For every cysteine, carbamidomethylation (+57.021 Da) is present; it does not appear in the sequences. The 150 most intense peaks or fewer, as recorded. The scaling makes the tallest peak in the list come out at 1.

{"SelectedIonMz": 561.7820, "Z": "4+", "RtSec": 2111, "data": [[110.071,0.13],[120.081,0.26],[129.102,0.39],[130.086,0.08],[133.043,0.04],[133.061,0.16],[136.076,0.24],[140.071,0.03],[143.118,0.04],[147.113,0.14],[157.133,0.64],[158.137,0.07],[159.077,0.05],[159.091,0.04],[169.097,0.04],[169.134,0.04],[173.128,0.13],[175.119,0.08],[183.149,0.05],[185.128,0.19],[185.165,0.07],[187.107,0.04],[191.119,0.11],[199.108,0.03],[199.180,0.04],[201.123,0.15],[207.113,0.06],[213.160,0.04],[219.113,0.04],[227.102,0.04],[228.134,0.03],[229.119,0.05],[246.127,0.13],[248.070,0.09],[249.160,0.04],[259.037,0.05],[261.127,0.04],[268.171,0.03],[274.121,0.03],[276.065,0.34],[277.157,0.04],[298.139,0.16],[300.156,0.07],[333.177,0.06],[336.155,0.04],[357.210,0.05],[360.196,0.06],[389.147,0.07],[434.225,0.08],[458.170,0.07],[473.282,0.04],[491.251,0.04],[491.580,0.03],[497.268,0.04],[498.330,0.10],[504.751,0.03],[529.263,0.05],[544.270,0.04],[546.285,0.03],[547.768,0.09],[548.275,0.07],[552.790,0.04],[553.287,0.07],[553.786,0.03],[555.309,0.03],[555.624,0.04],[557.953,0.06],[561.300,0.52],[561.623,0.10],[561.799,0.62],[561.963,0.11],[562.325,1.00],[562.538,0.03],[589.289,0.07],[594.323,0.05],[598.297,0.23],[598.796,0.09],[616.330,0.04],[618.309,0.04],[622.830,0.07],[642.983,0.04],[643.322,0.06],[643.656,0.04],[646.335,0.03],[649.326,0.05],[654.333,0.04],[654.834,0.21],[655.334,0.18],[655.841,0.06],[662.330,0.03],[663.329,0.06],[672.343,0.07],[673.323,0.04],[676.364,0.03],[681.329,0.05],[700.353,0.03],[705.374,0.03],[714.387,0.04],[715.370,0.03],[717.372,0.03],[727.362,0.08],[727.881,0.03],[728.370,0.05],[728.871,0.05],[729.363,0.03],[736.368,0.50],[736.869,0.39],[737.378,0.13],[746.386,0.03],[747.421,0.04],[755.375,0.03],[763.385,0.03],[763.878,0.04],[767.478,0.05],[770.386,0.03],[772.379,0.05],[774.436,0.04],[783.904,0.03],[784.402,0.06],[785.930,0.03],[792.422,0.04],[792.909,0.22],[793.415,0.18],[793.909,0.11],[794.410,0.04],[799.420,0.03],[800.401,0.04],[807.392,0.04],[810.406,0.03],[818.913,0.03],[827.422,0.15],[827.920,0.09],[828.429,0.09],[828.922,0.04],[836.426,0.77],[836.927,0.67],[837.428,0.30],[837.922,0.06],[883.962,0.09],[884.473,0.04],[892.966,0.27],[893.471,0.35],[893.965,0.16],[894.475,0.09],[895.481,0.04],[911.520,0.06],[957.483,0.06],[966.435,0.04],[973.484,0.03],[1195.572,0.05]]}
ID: ALDCLSLYLTHERTHTGEK (99%)
Modifications: only the fixed ones; Chemical formula: C96H154N28O32S; Monoisotopic mass: 2243.1005 Da; Mass error: -0.7 ppm; Cleavages seen: 13 of 18; Measured neutral mass: 2243.099 Da; Stretches of unproven order: A1-L2, E12-H15, G17-E18
Ion assignments: 110.07 = imm H | 129.10 = y(1)-H2O | 130.09 = y(1)-NH3 | 133.04 = imm C(cam) | 136.08 = imm Y | 147.11 = y(1) | 157.13 = a(2) | 158.14 = a(2) isotope | 159.08 = int(TG) | 173.13 = int(LS-CO) | 185.13 = b(2) | 201.12 = int(LS) | 229.12 = int(LD) | 246.13 = int(CL-CO) | 248.07 = int(DC-CO) | 249.16 = int(LY-CO) | 274.12 = int(CL) | 276.07 = int(DC) | 277.16 = int(LY) | 300.16 = b(3) | 333.18 = y(3) | 389.15 = int(LDC) | 434.23 = y(4) | 491.25 = y(12)+++ | 547.77 = y(9)++ | 548.28 = y(9)++ isotope | 557.95 = y(14)+++ | 589.29 = y(10)-H2O++ | 598.30 = y(10)++ | 598.80 = y(10)++ isotope | 654.83 = y(11)++ | 655.33 = y(11)++ isotope | 655.84 = y(11)++ 2nd isotope | 727.36 = y(12)-H2O++ | 736.37 = y(12)++ | 736.87 = y(12)++ isotope | 755.38 = b(7)-H2O | 783.90 = y(13)-H2O++ | 784.40 = y(13)-NH3++ | 792.91 = y(13)++ | 793.42 = y(13)++ isotope | 827.42 = y(14)-H2O++ | 827.92 = y(14)-H2O++ isotope | 836.43 = y(14)++ | 836.93 = y(14)++ isotope | 837.43 = y(14)++ 2nd isotope | 883.96 = y(15)-H2O++ | 892.97 = y(15)++ | 893.47 = y(15)++ isotope | 893.97 = y(15)++ 2nd isotope | 957.48 = y(8) | 1195.57 = y(10)

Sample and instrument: Sample details: run type: standard. The fragmentation method was HCD. Sample: chemically synthesised peptides.